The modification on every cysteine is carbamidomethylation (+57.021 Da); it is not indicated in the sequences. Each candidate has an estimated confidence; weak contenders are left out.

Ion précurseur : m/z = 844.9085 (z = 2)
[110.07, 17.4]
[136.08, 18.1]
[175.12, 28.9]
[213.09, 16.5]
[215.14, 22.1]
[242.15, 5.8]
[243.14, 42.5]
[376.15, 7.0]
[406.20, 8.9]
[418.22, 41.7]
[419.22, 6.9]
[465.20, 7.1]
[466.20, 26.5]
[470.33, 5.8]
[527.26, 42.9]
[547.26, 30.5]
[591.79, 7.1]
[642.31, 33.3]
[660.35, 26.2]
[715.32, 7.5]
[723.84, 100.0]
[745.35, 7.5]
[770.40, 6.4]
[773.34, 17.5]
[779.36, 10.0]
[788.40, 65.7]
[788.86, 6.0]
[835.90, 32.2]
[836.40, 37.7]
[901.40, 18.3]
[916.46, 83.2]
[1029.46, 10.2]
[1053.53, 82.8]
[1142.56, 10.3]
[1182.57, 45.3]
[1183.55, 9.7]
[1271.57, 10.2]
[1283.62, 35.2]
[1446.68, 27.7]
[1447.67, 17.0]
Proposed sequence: LQ(deam)YTEHQQLEGWR
Reliability: 99%
Competing matches: none
Monoisotopic mass: 1687.7954 Da | Bonds covered: 10 of 12 | Observed mass: 1687.802 Da | Order not shown by the fragments: L1-Q2, G11-W12
Labelled peaks:
110.07  immonium H
136.08  immonium Y
175.12  y1
215.14  a2
242.15  int QL
243.14  b2
406.20  b3
418.22  y3
527.26  y8(2+)
547.26  y4
591.79  y9(2+)
642.31  y10(2+)
660.35  y5
715.32  y11-NH3(2+)
723.84  y11(2+)
745.35  a6
770.40  y6-H2O
773.34  b6
779.36  y12-H2O(2+)
788.40  y6
835.90  prec-H2O(2+)
836.40  prec-NH3(2+)
901.40  b7
916.46  y7
1029.46  b8
1053.53  y8
1142.56  b9
1182.57  y9
1271.57  b10
1283.62  y10
1446.68  y11

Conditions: The sample comes from Homo sapiens. Protein digestion was performed with trypsin. Fragmentation | HCD.